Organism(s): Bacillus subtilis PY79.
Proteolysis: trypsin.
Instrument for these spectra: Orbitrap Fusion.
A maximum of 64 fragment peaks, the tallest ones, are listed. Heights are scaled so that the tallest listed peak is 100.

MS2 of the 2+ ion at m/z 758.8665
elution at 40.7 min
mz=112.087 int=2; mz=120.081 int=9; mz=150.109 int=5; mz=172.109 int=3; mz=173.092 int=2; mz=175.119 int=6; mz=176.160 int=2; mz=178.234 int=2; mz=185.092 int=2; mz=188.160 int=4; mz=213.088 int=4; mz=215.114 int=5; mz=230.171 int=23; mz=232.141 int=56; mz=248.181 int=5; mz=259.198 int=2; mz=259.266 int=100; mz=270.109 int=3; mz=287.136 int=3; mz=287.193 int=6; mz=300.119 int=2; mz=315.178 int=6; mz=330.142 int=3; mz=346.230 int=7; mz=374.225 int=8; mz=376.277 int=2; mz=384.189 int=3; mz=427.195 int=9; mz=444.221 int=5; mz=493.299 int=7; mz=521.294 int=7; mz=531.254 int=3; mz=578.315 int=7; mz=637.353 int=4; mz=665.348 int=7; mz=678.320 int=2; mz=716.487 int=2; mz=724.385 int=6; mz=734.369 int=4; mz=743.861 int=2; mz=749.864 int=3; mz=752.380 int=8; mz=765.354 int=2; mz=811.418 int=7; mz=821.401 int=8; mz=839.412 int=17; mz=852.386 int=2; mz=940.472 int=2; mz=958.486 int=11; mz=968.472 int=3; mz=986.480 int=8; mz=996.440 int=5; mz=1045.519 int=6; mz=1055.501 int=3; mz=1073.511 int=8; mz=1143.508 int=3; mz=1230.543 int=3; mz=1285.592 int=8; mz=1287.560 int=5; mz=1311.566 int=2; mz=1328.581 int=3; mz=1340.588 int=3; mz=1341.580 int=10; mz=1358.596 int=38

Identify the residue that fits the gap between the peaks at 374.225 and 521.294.
Spacing 147.069 -> phenylalanine (F), residue mass 147.068.

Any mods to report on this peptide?
Yes, modified as follows: a TMT 6/10/11-plex tag on the N-terminus.

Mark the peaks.
175.119 -> y1 | 232.141 -> y2 | 444.221 -> y4 | 531.254 -> y5 | 678.320 -> y6 | 765.354 -> y7 | 852.386 -> y8 | 996.440 -> y10 | 1143.508 -> y11 | 1230.543 -> y12 | 287.193 -> b1 | 374.225 -> b2 | 521.294 -> b3 | 578.315 -> b4 | 665.348 -> b5 | 752.380 -> b6 | 839.412 -> b7 | 986.480 -> b8 | 1073.511 -> b9 | 1285.592 -> b11 | 215.114 -> y2-NH3 | 330.142 -> y3-NH3 | 427.195 -> y4-NH3 | 734.369 -> b6-H2O | 821.401 -> b7-H2O | 968.472 -> b8-H2O | 1055.501 -> b9-H2O | 259.198 -> a1 | 346.230 -> a2 | 493.299 -> a3 | 637.353 -> a5 | 724.385 -> a6 | 811.418 -> a7 | 958.486 -> a8 | 1045.519 -> a9 | 749.864 -> precursor-H2O++ | 185.092 -> internal SP | 213.088 -> internal PD | 270.109 -> internal PDG | 300.119 -> internal SPD | 112.087 -> imm(R-NH3) | 120.081 -> imm(F) | 230.171 -> tag ion

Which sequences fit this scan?
[+229.1629]-GSFGSSSFSPDGR
Posterior probability: 0.99
Alternatives: none

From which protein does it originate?
Uncharacterized peptidase YuxL (yuxL, P39839), residues 239 to 251.

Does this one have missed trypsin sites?
Missed sites: 0.

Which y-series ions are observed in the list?
y1, y2, y4, y5, y6, y7, y8, y10, y11 and y12.

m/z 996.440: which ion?
It is y10 at m/z 996.440: the last 10 residues (GSSSFSPDGR), charge 1+.